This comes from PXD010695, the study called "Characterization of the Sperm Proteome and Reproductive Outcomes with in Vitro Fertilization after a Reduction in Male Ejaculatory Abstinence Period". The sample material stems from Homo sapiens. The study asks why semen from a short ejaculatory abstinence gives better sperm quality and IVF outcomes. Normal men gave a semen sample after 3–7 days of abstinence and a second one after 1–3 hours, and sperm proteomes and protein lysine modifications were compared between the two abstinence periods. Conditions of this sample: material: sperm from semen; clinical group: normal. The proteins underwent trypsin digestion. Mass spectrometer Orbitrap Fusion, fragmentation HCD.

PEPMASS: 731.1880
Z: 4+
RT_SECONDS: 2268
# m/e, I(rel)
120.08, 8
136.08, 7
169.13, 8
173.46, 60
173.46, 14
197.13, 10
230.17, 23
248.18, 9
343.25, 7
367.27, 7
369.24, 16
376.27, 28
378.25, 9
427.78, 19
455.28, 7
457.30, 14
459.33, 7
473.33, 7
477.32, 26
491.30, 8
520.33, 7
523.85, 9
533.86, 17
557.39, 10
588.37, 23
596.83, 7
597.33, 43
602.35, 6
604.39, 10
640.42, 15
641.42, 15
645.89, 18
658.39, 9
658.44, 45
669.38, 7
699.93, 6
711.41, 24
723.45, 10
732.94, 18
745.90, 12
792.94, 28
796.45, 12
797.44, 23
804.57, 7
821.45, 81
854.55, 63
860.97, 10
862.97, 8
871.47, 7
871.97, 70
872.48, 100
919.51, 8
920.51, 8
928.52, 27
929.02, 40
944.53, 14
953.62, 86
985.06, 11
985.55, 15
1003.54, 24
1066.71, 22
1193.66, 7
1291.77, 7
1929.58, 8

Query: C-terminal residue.
Lysine, K.

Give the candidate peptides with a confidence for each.
(tmt)-ITLTPVVILTGYMDEELAK(tmt)K(tmt)
Conf.: secure, 99%
Other candidates: -

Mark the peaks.
imm. Y 136.08
internal-PV-CO 169.13
internal-PV 197.13
tag ion 230.17
b1 343.25
y2++ 367.27
y1 376.27
y4++ 459.33
y5++ 523.85
b3 557.39
y6++ 588.37
b4-H2O 640.42
y7++ 645.89
b4 658.44
y8++ 711.41
y9++ 792.94
y3 804.57
y10++ 821.45
b6 854.55
y11-H2O++ 862.97
y11++ 871.97
y11++ isotope 872.48
y12-H2O++ 919.51
y12++ 928.52
y12++ isotope 929.02
b7 953.62
y13++ 985.06
y13++ isotope 985.55
b8 1066.71

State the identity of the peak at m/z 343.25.
That peak, m/z 343.25, is b1: the first residue (I), charge 1+.

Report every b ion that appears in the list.
b1, b3, b4, b6, b7 and b8.

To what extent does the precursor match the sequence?
The error is +2.1 ppm, given a calculated m/z of 731.1865.